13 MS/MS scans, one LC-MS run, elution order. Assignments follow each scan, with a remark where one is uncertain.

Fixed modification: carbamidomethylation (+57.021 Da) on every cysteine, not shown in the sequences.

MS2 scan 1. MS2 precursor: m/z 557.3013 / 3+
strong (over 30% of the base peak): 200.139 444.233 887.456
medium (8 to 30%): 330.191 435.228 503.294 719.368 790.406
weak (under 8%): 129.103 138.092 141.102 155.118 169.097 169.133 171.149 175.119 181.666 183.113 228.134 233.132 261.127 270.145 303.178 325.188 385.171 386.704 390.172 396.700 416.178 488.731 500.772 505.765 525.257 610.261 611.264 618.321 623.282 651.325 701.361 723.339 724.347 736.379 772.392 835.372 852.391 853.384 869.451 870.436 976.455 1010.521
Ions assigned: none
Ranking: unassigned
Neutral mass: 1668.882 Da

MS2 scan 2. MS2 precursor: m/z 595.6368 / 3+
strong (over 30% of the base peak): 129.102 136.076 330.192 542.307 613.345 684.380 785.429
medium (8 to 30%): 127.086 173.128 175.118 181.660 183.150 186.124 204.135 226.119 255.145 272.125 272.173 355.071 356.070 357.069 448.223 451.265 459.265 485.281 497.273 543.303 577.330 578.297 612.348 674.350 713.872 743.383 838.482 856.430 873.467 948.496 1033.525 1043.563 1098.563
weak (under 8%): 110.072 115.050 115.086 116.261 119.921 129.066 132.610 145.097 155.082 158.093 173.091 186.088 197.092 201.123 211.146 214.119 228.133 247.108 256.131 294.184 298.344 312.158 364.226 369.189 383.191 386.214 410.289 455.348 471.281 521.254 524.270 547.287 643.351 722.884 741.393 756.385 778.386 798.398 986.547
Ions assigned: none
Ranking: none found
Neutral mass: 1783.889 Da
A peptide near this m/z would explain some peaks: VNKPLTGQYTAAGVNPR, 3+, precursor 595.99. Ions: y1 175.118, b2 214.119, y2 272.173, y3 386.214, y4 485.281, y5 542.307, y6 613.345, y7 684.380, y8 785.429, b8 838.482, y9 948.496

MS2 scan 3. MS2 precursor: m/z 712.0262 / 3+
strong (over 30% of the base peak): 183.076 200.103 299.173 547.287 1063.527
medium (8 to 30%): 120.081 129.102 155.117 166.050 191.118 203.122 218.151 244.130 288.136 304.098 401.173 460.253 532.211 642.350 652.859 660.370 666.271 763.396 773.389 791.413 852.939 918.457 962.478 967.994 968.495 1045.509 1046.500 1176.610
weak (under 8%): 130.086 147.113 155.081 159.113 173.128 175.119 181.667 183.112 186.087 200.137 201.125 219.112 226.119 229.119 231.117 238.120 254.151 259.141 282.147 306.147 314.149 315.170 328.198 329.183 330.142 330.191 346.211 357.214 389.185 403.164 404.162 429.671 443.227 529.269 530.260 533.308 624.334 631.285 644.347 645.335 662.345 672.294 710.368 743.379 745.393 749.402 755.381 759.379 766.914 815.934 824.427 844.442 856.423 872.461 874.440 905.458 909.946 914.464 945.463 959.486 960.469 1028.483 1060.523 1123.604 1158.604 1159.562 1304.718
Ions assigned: {"b2": 200.103, "b2-NH3": 183.076, "y5": 547.287, "y10": 1063.527, "b3": 299.173, "y11": 1176.610, "y9": 962.478, "y6": 660.370, "y1-H2O": 129.102, "y18(2+) 13C": 968.495, "int MGD": 304.098, "y17(2+)": 918.457, "y16(2+)": 852.939, "y4": 460.253, "y18(2+)": 967.994, "y2": 218.151, "int VM-CO": 203.122, "int DK": 244.130, "y12(2+)": 652.859, "y7": 791.413, "y10-NH3": 1046.500, "y10-H2O": 1045.509, "y14(2+)": 766.914, "y4-NH3": 443.227, "y18-NH3(2+)": 959.486, "y12-NH3(2+)": 644.347, "y8": 905.458, "y1": 147.113, "y3-NH3": 329.183, "y12": 1304.718, "int SNQ": 330.142, "y3": 346.211, "int VMGD": 403.164, "y3-H2O": 328.198, "y5-NH3": 530.260, "b3-NH3": 282.147, "y17-NH3(2+)": 909.946, "int DL": 229.119, "int LDK": 357.214, "y11-H2O": 1158.604, "y1-NH3": 130.086, "int ISN": 315.170, "int VM": 231.117, "y15(2+)": 824.427, "int TGNM": 404.162, "y13(2+)": 710.368, "y2-NH3": 201.125, "int NQA": 314.149}
Ranking:
1) AQVMGDLDKLTGNMISNQAK: 0.99
Bonds covered: 18 of 19
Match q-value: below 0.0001
Neutral mass: 2133.057 Da
Order taken from the database: A1-Q2

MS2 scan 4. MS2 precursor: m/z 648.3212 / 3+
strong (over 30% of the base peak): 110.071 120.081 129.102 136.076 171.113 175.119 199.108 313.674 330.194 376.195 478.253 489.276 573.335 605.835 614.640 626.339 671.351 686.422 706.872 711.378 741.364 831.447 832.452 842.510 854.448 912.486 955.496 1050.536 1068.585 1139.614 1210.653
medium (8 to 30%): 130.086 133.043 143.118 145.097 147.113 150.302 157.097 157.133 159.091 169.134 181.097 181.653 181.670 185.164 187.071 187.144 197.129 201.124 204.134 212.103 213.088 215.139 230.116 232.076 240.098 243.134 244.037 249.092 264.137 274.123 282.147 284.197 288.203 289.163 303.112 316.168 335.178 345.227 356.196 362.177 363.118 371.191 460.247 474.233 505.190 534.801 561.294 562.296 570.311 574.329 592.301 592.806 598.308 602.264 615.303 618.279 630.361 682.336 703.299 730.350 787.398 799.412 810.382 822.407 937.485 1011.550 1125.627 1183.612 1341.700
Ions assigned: {"y6": 626.339, "y9": 955.496, "a2": 171.113, "y7": 741.364, "y8": 854.448, "y10": 1068.585, "y4": 376.195, "y5": 489.276, "y18(3+)": 614.640, "y1": 175.119, "y11": 1139.614, "y12": 1210.653, "immonium H": 110.071, "y9(2+)": 478.253, "b2": 199.108, "y12(2+)": 605.835, "y6(2+)": 313.674, "y14(2+)": 706.872, "y13(2+)": 671.351, "y11(2+)": 570.311, "int CAM": 363.118, "b4": 371.191, "y9-H2O": 937.485, "y10(2+)": 534.801, "y16(2+)": 822.407, "y13": 1341.700, "int LT": 215.139, "int LT-CO": 187.144, "int AMA": 274.123, "int AC": 232.076, "int LS": 201.124, "b2-H2O": 181.097, "b3-H2O": 282.147, "int LT-H2O": 197.129, "y7-H2O(2+)": 362.177, "b6": 602.264, "immonium C(cam)": 133.043, "y3": 289.163, "int ACA": 303.112}
Ranking:
1) TPTACAMAALTLDHLSGGR: 0.99
Bonds covered: 17 of 18
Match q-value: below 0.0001
Neutral mass: 1941.942 Da
Order taken from the database: none
Likely co-fragmented peptide: LEVWDSPNSAGVIIDAVR, 3+, precursor 647.67. Ions: b2 243.134, y3 345.227, y5 573.335, y6 686.422, y8 842.510

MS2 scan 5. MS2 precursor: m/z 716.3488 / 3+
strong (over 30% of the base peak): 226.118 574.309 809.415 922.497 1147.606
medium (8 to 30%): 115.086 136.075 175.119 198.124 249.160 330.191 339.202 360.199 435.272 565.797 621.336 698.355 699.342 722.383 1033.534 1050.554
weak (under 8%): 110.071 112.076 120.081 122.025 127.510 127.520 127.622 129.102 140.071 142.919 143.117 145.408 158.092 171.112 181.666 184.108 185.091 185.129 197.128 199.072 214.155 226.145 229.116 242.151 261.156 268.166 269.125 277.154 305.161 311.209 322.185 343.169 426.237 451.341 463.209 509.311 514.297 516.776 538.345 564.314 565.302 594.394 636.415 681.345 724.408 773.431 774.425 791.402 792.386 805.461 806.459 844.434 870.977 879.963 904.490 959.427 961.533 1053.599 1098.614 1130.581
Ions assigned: none
Ranking: no reliable match
Neutral mass: 2146.025 Da
A peptide near this m/z would explain some peaks: LGIPQISTGELFR, 2+, precursor 715.90. Ions: b2 171.112, y1 175.119, y2 322.185, y3 435.272, b5 509.311, y4 564.314, y5 621.336, y6 722.383, y7 809.415, y8 922.497, y9 1050.554, y10 1147.606

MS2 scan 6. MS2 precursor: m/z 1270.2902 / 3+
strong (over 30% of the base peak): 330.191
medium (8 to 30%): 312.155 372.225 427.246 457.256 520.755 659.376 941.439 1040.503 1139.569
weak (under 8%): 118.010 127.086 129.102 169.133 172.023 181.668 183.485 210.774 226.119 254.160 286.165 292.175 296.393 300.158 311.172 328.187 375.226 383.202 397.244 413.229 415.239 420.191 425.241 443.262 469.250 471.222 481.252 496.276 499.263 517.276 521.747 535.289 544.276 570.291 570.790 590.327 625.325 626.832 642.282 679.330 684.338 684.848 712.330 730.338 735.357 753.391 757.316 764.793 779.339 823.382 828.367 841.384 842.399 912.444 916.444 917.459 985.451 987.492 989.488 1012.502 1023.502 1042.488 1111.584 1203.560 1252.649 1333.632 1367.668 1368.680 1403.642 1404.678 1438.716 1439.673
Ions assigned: {"y3": 372.225, "b10": 1040.503, "b11": 1139.569, "b9": 941.439, "int PVD": 312.155, "b10(2+)": 520.755, "b11(2+) 13C": 570.790, "b11(2+)": 570.291, "y6": 753.391, "b12": 1252.649, "y4": 443.262, "b9(2+)": 471.222, "b13 13C": 1368.680, "b13": 1367.668, "y10": 1203.560, "b7": 757.316, "y7": 916.444, "a10": 1012.502, "y12": 1403.642, "y5": 590.327, "b13(2+)": 684.338, "int LPVD": 425.241, "b14": 1438.716, "y8": 987.492, "b12(2+)": 626.832, "b6": 642.282, "b3": 383.202, "b17(2+)": 842.399, "b2": 254.160, "int PVDIA": 496.276, "int VID": 328.187, "y1-H2O": 129.102}
Ranking:
1) RPEGSDDALVVIDATSGAGGLPVDIAETDAYYFAPQK: 0.99
Bonds covered: 19 of 36
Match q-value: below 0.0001
Neutral mass: 3807.849 Da
Order taken from the database: R1-P2, G4-D6, A8-L9, T15-G17, A18-I25, A26-E27, T28-D29, P35-K37

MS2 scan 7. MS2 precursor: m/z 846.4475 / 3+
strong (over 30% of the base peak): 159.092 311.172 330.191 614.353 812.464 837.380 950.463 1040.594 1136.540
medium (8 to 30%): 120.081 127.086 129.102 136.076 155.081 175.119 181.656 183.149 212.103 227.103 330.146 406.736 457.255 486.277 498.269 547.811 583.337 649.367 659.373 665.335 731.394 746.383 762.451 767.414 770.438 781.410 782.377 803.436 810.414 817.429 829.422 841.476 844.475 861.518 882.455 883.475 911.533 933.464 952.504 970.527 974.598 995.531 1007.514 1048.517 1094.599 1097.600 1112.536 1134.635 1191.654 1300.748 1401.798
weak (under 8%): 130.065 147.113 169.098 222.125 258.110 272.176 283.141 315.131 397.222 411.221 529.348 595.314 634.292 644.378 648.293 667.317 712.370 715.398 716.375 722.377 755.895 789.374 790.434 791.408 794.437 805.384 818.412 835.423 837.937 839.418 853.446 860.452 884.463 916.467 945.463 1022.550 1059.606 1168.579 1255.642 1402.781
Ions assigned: {"y8": 837.380, "immonium W": 159.092, "y9": 950.463, "y10": 1136.540, "b8": 861.518, "b11": 1191.654, "b6": 649.367, "b7": 762.451, "b9": 974.598, "b13": 1401.798, "b10": 1134.635, "y6": 665.335, "int LVLC": 486.277, "y1-H2O": 129.102, "y1": 147.113, "int PIW": 397.222, "b14(2+)": 794.437}
Ranking:
1) VLDAHILVLCGPIWLGDNSSVMK: 0.99
Bonds covered: 11 of 22
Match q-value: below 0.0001
Neutral mass: 2536.321 Da
Order taken from the database: V1-I6, P12-I13, G16-D17, N18-M22

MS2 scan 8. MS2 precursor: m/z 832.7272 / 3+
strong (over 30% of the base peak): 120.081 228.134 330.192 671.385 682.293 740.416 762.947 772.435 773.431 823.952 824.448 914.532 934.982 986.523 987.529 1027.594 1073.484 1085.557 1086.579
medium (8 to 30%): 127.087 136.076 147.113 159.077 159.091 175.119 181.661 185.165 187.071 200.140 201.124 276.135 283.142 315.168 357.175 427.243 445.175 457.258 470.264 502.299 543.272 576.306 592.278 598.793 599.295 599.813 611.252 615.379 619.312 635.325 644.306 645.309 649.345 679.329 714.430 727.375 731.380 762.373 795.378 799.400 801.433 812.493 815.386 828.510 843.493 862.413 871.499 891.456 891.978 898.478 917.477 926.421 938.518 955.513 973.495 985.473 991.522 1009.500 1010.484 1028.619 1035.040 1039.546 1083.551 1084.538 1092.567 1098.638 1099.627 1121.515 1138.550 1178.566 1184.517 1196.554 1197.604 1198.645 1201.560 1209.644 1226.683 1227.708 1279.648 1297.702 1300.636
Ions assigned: {"immonium F": 120.081, "y9": 1073.484, "y6": 682.293, "y10": 1201.560, "y7": 795.378, "y8": 926.421, "y14-NH3(2+)": 815.386, "y7-CH4SO": 731.380, "y8-CH4SO": 862.413, "b2": 276.135, "y1": 147.113, "y5": 611.252, "b11-H2O": 1178.566, "y11": 1300.636, "b11": 1196.554, "b6-H2O": 644.306, "b4-NH3": 445.175, "y10-NH3": 1184.517, "y10-H2O(2+)": 592.278}
Ranking:
1) QFGESISTFQAVQFMLADM(+15.99)AMK: 0.60
2) QFGESISTFQAVQFMLADMAM(+15.99)K: 0.25
The fragments leave the site open.
Neutral mass: 2495.160 Da

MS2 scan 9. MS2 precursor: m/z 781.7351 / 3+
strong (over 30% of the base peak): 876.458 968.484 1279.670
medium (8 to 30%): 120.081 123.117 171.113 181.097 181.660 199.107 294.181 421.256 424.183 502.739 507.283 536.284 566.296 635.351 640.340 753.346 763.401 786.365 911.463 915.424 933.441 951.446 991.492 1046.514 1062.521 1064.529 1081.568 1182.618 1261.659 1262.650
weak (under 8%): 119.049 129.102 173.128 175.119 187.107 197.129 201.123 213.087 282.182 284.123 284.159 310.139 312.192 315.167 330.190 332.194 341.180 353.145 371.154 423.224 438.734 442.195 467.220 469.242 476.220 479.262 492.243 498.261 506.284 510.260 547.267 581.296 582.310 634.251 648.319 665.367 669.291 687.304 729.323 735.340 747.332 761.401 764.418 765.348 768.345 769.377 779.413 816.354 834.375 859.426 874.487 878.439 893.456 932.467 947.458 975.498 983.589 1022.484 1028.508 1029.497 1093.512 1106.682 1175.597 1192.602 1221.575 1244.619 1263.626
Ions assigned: {"y8": 968.484, "y11": 1279.670, "y9": 1081.568, "y11(2+)": 640.340, "immonium F": 120.081, "y4": 536.284, "y11-H2O": 1261.659, "y5": 635.351, "y3": 421.256, "y7": 911.463, "b10-H2O": 933.441, "int PT-H2O": 181.097, "y10": 1182.618, "b11": 1064.529, "b10": 951.446, "int IG": 171.113, "int PT": 199.107, "b11-H2O": 1046.514, "b9-H2O": 786.365, "int LPT-H2O": 294.181, "y1": 175.119, "b13-H2O": 1244.619, "b2": 187.107, "b3-H2O": 282.182, "int SI-CO": 173.128, "int SI": 201.123, "int LPT": 312.192, "y7-H2O": 893.456, "int SIGG": 315.167}
Ranking:
1) VSIGGSDSTFLPTLGEFVDFVR: 0.99
Bonds covered: 11 of 21
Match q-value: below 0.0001
Neutral mass: 2342.183 Da
Order taken from the database: V1-S2, I3-F10, E16-F17, F20-V21
Likely co-fragmented peptide: DPASAPDVPTAAQLTSLLNSLADPNVSFANK, 4+, precursor 781.90. Ions: b2 213.087, b3 284.123, y3 332.194, b4 371.154, b5 442.195, y4 479.262, y5 566.296, y6 665.367, b8 753.346, y8 876.458, y9 991.492, b11 1022.484, y10 1062.521, b12 1093.512, b13 1221.575

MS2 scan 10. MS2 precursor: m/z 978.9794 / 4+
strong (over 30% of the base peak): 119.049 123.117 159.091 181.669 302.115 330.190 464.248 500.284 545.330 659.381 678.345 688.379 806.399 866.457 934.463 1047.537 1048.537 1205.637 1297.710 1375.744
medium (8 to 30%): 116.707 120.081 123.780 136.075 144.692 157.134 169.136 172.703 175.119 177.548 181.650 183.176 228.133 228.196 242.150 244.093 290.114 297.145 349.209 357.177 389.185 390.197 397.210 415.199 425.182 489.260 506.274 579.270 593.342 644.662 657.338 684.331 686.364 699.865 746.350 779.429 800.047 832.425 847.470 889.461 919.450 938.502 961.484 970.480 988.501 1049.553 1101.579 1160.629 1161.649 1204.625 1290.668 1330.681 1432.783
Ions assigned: {"y13": 1375.744, "y8": 866.457, "y5": 545.330, "y13(2+)": 688.379, "b2": 302.115, "immonium W": 159.091, "b3": 415.199, "int PEGL": 397.210, "y7": 779.429, "y3": 349.209, "immonium Y": 136.075, "immonium F": 120.081}
Ranking:
1) DWLLGTPADDWVSM(+15.99)AVVSDGSYGVPEGLISSFPVTTK: 0.60
2) none of these: 0.40
Neutral mass: 3911.888 Da

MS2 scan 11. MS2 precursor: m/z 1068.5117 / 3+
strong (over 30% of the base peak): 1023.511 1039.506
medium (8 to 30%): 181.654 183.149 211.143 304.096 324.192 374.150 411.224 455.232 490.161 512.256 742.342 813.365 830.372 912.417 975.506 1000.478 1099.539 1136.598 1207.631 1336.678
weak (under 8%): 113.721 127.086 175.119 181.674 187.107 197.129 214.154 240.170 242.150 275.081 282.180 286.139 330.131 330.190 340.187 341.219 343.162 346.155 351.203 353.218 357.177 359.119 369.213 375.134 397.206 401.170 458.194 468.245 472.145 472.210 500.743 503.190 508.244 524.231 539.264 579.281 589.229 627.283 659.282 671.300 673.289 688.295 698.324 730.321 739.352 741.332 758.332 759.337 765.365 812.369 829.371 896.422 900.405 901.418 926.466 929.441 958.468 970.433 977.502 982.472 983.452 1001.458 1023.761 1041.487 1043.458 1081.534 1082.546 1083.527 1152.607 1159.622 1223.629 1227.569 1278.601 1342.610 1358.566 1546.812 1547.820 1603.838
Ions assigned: {"y9": 1023.511, "y7": 813.365, "y10": 1136.598, "y11": 1207.631, "y12": 1336.678, "b3": 324.192, "int PIEA": 411.224, "y9(2+)": 512.256, "y6": 742.342, "int VCGG": 374.150, "int CGG": 275.081, "int PIE": 340.187, "y14 13C": 1547.820, "y14": 1546.812, "int EGPI": 397.206, "y5": 671.300, "y8": 926.466, "y1": 175.119, "int ALP": 282.180, "y15": 1603.838, "int DADV": 401.170, "y4": 524.231, "int PIAA": 353.218, "int ADVA": 357.177, "int GDAD": 359.119, "int GGVE": 343.162, "a2": 197.129, "int ADV": 286.139, "b6-CH4SO": 579.281}
Ranking:
1) (-17.03)-QIVM(+15.99)GDADVAVCGGVEGPIEALPIAAFSMMR: 0.80
2) (-17.03)-QIVMGDADVAVCGGVEGP(+15.99)IEALPIAAFSMMR: 0.10
The fragments leave the site open.
Neutral mass: 3202.513 Da

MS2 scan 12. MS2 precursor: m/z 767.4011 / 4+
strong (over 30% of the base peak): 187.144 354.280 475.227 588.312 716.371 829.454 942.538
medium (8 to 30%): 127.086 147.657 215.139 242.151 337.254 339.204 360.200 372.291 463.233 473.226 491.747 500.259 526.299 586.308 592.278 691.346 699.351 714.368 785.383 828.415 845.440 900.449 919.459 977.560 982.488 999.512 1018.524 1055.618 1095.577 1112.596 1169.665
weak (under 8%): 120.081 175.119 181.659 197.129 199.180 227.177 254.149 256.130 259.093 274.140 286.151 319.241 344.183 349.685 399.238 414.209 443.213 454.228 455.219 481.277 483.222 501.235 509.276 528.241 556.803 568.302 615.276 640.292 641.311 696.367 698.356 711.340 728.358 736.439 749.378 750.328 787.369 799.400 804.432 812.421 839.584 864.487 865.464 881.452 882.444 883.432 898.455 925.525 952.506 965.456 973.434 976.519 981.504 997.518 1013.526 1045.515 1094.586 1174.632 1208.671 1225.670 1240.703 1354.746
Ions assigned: {"y8": 919.459, "b6": 526.299, "y6": 691.346, "y9": 1018.524, "y5": 592.278, "y4": 463.233, "b3": 242.151, "y20(2+)": 1045.515, "b6-NH3": 509.276, "b9": 864.487, "immonium F": 120.081, "y7": 804.432, "y16(2+)": 883.432, "b8": 736.439, "y11": 1174.632}
Ranking:
1) LGANAVPIQLPVGAEADFEGVVDLVEMNAK: 0.90
Bonds covered: 13 of 29
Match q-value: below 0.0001
Neutral mass: 3065.575 Da
Order taken from the database: L1-A3, N4-V6, P7-I8, P11-A14, E15-E19, G20-V21, M27-K30

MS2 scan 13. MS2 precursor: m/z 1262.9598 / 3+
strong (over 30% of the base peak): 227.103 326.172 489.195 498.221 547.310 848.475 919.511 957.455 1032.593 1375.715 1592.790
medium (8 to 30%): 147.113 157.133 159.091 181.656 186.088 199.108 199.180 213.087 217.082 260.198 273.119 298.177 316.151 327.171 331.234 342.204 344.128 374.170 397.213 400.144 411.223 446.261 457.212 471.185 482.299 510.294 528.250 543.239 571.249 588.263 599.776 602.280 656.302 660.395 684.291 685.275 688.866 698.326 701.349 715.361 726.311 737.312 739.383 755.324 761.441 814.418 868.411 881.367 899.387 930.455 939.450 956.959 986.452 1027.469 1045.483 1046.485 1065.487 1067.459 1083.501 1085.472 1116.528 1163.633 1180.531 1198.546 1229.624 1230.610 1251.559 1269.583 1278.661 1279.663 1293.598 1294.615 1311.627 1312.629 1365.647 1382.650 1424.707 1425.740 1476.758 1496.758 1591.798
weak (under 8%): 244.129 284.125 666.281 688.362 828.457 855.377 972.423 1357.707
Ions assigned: {"y13": 1375.715, "y9": 919.511, "y8": 848.475, "int PEV": 326.172, "y5": 547.310, "int PEVGD": 498.221, "y10": 1032.593, "y15 13C": 1592.790, "y7": 761.441, "y6": 660.395, "y11": 1163.633, "y14": 1476.758, "b12": 1083.501, "y15": 1591.798, "int PDM": 344.128, "b13": 1269.583, "y4": 446.261, "immonium W": 159.091, "y3": 331.234, "b9": 868.411, "b14": 1382.650, "int PDMLA": 528.250, "b10": 939.450, "int TSNA": 374.170, "a5": 482.299, "b5": 510.294, "b4": 411.223, "y1": 147.113, "a2": 157.133, "int PDML": 457.212, "y13(2+) 13C": 688.866, "y2": 260.198, "y12 13C": 1279.663, "int SNA": 273.119, "y12": 1278.661, "int LID": 342.204, "y27(2+)": 1424.707, "int VDT": 316.151, "b13-H2O": 1251.559, "b12-H2O": 1065.487, "y13-H2O": 1357.707, "y13(2+)": 688.362}
Ranking:
1) ALPEVGDGEAGSWLLIDTSNAVDTPDMLASTLTDALK: 0.99
Bonds covered: 22 of 36
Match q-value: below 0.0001
Neutral mass: 3785.858 Da
Order taken from the database: A1-E4, G6-E9, G11-S12, L15-V22

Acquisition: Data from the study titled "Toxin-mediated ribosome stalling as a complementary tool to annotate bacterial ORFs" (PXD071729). The sample was prepared from Mycobacterium tuberculosis H37Rv. The study uses induction of the ribosome-stalling toxin VapC4 in Mycobacterium tuberculosis to find newly synthesized proteins and help annotate open reading frames. A vapC4 expression plasmid was induced (or not) with anhydrotetracycline in a parental strain and a vapBC4 deletion strain, and nascent proteins were labelled and enriched. Cleaved with trypsin. Spectra were acquired on Orbitrap Eclipse.